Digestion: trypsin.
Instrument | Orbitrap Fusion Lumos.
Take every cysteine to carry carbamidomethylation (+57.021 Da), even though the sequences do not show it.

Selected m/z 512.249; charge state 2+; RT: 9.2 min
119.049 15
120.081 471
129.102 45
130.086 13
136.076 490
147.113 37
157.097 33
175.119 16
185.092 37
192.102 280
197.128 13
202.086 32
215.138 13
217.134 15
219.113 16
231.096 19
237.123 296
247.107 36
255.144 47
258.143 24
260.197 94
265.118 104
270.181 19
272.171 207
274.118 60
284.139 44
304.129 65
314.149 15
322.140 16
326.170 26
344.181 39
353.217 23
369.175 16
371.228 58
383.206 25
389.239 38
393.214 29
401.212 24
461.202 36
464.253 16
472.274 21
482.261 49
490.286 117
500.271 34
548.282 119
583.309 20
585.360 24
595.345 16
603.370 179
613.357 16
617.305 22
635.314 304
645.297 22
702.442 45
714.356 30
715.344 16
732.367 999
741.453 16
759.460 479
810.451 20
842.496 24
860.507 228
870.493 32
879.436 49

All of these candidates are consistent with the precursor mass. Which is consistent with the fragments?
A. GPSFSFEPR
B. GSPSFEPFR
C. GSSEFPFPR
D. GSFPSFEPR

D (GSFPSFEPR). Matched b and y ions per candidate: 5 for A, 3 for B, 3 for C and 7 for D.

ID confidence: confident, 99%
Peaks accounted for:
  120.081 imm. F
  157.097 int. PS-CO
  175.119 y1
  185.092 int. PS
  255.144 y2-NH3
  272.171 y2
  274.118 b3-H2O
  383.206 y3-H2O
  401.212 y3
  461.202 int. PSFE
  548.282 y4
  617.305 y5-H2O
  635.314 y5
  714.356 y6-H2O
  715.344 y6-NH3
  732.367 y6
  879.436 y7